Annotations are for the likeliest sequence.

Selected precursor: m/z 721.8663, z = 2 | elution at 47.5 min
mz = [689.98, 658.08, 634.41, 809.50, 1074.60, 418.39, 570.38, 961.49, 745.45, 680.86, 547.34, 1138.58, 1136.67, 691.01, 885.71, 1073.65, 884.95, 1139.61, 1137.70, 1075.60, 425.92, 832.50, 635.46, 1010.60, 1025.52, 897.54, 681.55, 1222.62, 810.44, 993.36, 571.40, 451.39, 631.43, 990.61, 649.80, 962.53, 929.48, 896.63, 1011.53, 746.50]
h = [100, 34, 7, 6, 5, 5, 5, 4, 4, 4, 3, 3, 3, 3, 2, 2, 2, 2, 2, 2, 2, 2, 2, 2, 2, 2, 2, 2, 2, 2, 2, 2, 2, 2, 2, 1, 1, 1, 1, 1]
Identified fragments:
- y5, 634.41
- b4, 809.50
- b1, 418.39
- b2, 547.34
- y5 iso1, 635.46
- b4 iso1, 810.44
Peptide matches:
1. (itraq8)-LEM(ox)DLAM(ox)QR	0.90
Modifications: an iTRAQ 8-plex tag on the N-terminus, oxidation on M3 and oxidation on M7 | Chemical formula: C52[13C]7H103N16[15N]O20S2 | Theoretical neutral mass: 1441.7212 Da | Precursor error: -2.2 ppm | Bond coverage: 3 of 8 | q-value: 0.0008 | Observed mass: 1441.718 Da | Order not shown by the fragments: M3-D4, L5-R9

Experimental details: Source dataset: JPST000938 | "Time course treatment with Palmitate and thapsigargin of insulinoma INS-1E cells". The sample was sourced from Rattus rattus. Conditions of this sample: material: INS-1E insulinoma cells; strain: INS-1E. Protease: trypsin. Peptides were fragmented with CID and the spectra were recorded on LTQ Orbitrap Velos. Fragment masses are of low resolution, good to about 0.5 m/z.